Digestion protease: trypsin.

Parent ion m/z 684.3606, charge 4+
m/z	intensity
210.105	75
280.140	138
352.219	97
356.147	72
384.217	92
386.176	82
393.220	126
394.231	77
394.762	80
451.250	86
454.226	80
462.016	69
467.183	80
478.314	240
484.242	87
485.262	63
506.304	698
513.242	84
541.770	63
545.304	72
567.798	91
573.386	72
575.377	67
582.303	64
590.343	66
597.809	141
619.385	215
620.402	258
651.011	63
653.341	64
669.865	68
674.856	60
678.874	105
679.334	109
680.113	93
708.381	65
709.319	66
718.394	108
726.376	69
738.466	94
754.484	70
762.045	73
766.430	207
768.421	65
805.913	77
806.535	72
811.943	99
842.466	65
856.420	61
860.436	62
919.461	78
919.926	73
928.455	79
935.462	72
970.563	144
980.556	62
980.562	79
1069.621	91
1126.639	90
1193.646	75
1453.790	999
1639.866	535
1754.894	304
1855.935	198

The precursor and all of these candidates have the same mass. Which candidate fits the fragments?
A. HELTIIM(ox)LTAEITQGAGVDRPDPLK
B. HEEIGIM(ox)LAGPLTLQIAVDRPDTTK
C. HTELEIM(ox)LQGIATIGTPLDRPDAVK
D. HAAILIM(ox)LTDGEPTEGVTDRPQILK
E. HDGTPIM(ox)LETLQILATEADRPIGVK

D, sequence HAAILIM(ox)LTDGEPTEGVTDRPQILK. b and y ions that find a matching peak: 1 for A, 3 for B, 2 for C, 15 for D and 0 for E.

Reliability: 99%
Peak identities: 754.484: y6; 970.563: y8; 1069.621: y9; 1126.639: y10; 678.874: y12 2+; 1453.790: y13; 485.262: y13 3+; 1639.866: y15; 1754.894: y16; 1855.935: y17; 928.455: y17 2+; 280.140: b3; 393.220: b4; 506.304: b5; 619.385: b6; 766.430: b7; 980.562: b9; 669.865: y12-H2O 2+; 718.394: y13-H2O 2+; 919.461: y17-H2O 2+; 567.798: b11-H2O 2+; 478.314: a5; 680.113: prec-NH3 4+